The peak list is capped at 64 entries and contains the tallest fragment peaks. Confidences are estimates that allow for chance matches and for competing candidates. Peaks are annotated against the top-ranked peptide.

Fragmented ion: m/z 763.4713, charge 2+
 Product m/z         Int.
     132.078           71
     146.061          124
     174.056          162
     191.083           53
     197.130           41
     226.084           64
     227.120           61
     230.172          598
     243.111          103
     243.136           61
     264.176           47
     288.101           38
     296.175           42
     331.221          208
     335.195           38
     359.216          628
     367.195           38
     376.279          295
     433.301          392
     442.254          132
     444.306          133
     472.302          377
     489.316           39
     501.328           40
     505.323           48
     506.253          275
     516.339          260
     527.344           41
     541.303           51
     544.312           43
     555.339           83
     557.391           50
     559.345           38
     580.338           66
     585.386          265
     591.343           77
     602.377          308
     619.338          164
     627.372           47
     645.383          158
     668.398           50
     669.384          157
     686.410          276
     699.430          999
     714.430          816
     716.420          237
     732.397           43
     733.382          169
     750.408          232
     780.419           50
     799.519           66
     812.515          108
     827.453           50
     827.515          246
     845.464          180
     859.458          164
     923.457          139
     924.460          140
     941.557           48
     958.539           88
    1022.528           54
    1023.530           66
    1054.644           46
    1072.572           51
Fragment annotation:
| m/z | ion |
|---|---|
| 376.279 | y1 |
| 505.323 | y2 |
| 602.377 | y3 |
| 699.430 | y4 |
| 812.515 | y5 |
| 941.557 | y6 |
| 1054.644 | y7 |
| 359.216 | b1 |
| 472.302 | b2 |
| 585.386 | b3 |
| 714.430 | b4 |
| 827.515 | b5 |
| 331.221 | a1 |
| 444.306 | a2 |
| 557.391 | a3 |
| 799.519 | a5 |
| 243.136 | internal-IE |
| 230.172 | whole tag |
Peptide: (+229.16)-EIIELPPEK(+229.16) - almost certain, 99%
Molecular formula: C65[13C]8H122N12[15N]2O20
Explained intensity: 52%
Cleavages seen: 8 of 8
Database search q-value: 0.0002
From protein: Electron-transferring-flavoprotein dehydrogenase (Dhaf_2774, B8FX79)
Position in protein: 187-195
Precursor neutral mass: 1524.928 Da
Residues whose order the peaks leave open: none

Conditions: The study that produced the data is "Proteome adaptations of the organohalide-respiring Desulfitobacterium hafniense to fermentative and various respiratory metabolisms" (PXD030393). Taxonomy: Desulfitobacterium hafniense DCB-2. Experimental condition: strain: DCB-2; material: cells; extract: OFF-Gel peptide fraction; fraction: 01. Protein digestion was performed with trypsin. Instrument and fragmentation method: Orbitrap Fusion Lumos, HCD.